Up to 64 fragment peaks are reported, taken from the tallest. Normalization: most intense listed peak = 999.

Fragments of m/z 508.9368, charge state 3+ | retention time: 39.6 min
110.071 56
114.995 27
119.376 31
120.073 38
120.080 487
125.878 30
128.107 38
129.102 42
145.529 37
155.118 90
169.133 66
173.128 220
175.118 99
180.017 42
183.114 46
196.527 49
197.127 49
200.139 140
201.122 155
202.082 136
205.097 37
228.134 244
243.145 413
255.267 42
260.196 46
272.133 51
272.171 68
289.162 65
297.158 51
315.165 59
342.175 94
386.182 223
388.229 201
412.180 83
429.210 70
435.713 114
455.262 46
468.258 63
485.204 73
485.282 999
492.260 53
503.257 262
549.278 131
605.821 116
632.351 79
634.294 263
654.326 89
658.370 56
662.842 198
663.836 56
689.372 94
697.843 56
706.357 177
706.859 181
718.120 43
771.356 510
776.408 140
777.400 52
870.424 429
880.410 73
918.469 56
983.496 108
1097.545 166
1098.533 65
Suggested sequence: LSNLNIVHMGSSPR - 99%
Elemental formula: C64H109N21O20S
Precursor error: +0.5 ppm
Intensity explained: 54%
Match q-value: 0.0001
Precursor neutral mass: 1523.789 Da
Peak identities:
y1	175.12
y2	272.17
y5	503.26
y6	634.29
y7	771.36
y7²⁺	386.18
y8	870.42
y8²⁺	435.71
y9	983.50
y9²⁺	492.26
y10	1097.55
y10²⁺	549.28
y11²⁺	605.82
y12²⁺	662.84
y13²⁺	706.36
b2	201.12
b3	315.17
y3-NH3	342.18
y4-NH3	429.21
y12-NH3²⁺	654.33
y13-NH3²⁺	697.84
b2-H2O	183.11
b3-H2O	297.16
a2	173.13
internal NL-CO	200.14
internal SN	202.08
internal NL	228.13
internal NLNI	455.26
H immonium	110.07
y13²⁺ iso1	706.86

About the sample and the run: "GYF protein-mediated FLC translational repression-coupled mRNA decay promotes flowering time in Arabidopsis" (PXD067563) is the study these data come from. Sample origin: Arabidopsis thaliana. Conditions of this sample: material: seedlings; time: 1 week old; genotype: wild type; treatment: GFP-Trap pull-down; extract: GFP-Trap immunoprecipitate, on-bead digest. Digested with trypsin. Instrument and fragmentation method: Orbitrap Eclipse, HCD.